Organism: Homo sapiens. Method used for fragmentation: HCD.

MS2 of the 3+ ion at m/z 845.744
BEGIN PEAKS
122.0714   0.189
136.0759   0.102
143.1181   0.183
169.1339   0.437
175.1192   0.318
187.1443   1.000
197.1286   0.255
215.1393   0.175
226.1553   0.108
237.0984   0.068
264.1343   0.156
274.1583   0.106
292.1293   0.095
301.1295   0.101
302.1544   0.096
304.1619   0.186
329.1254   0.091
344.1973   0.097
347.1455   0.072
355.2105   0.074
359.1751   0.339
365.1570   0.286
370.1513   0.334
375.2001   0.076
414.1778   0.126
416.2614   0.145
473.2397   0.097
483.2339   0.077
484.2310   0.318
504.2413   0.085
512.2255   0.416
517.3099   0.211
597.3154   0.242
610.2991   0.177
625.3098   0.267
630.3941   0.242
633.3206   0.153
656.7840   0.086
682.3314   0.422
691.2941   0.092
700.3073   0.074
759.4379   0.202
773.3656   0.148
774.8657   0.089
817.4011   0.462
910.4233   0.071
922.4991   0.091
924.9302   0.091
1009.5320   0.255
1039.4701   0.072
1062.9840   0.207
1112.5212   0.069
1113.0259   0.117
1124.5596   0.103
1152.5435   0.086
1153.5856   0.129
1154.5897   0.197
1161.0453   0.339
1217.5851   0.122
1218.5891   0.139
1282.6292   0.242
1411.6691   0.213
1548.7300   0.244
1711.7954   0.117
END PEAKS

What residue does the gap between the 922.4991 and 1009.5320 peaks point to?
Measured gap 87.0329 versus residue mass 87.0320: a match to serine (S).

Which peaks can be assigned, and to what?
| m/z | ion |
|---|---|
| 136.0759 | Y immonium |
| 175.1192 | y1 |
| 187.1443 | a2 |
| 197.1286 | b2-H2O |
| 215.1393 | b2 |
| 301.1295 | internal HY |
| 344.1973 | internal PVF |
| 414.1778 | internal FEH |
| 416.2614 | y4 |
| 473.2397 | internal PVFE |
| 517.3099 | y5 |
| 610.2991 | internal PVFEH |
| 630.3941 | y6 |
| 759.4379 | y7 |
| 773.3656 | internal PVFEHY |
| 774.8657 | y14(2+) |
| 922.4991 | y8 |
| 924.9302 | y16(2+) |
| 1009.5320 | y9 |
| 1062.9840 | y18(2+) |
| 1112.5212 | y19(2+) |
| 1113.0259 | y19(2+)+i |
| 1124.5596 | b9 |
| 1152.5435 | y20-NH3(2+) |
| 1161.0453 | y20(2+) |
| 1217.5851 | y21(2+) |
| 1282.6292 | y12 |
| 1411.6691 | b12 |
| 1548.7300 | y14 |
| 1711.7954 | y15 |

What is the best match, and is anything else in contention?
TLPVFEHYHEGTDSYELTGLAR
Chance of being right: 0.99

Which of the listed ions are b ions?
b2, b9 and b12.

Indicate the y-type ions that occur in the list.
y1, y4, y5, y6, y7, y8, y9, y12, y14, y15, y16, y18, y19, y20 and y21.